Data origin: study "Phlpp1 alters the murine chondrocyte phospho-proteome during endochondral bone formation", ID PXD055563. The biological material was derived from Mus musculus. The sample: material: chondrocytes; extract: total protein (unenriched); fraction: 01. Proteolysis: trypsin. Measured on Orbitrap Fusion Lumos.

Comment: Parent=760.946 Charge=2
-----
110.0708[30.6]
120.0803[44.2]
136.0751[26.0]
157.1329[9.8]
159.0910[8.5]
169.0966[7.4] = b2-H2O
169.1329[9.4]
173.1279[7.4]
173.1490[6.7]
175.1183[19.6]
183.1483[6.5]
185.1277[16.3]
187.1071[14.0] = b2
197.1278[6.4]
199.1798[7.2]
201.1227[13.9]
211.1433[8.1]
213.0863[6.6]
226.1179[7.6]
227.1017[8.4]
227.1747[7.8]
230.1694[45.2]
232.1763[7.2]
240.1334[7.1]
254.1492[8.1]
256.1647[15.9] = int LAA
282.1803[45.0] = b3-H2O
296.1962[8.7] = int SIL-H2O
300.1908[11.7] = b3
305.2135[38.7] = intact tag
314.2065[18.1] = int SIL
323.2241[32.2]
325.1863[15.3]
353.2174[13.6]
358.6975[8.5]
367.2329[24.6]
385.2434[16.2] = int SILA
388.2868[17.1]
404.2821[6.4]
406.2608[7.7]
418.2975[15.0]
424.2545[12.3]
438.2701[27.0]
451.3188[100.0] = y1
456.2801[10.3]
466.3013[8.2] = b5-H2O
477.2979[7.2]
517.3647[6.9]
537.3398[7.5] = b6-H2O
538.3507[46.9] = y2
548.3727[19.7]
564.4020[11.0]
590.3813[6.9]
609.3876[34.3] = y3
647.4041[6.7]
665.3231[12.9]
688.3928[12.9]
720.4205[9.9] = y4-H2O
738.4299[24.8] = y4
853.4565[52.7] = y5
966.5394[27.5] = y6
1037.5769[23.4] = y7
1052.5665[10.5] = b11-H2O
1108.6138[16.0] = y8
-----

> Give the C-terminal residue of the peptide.
The residue is lysine (K).

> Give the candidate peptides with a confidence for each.
VSILAAIDEASK[+304.2071], probability 99%

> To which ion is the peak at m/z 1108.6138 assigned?
m/z 1108.6138 corresponds to y8, i.e. the last 8 residues (AAIDEASK), charge 1+.

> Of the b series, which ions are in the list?
b2 and b3.

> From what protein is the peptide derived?
Apolipoprotein A-I (APOA1, P15497, Bos taurus), residues 249 to 260.

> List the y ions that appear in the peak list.
y1, y2, y3, y4, y5, y6, y7 and y8.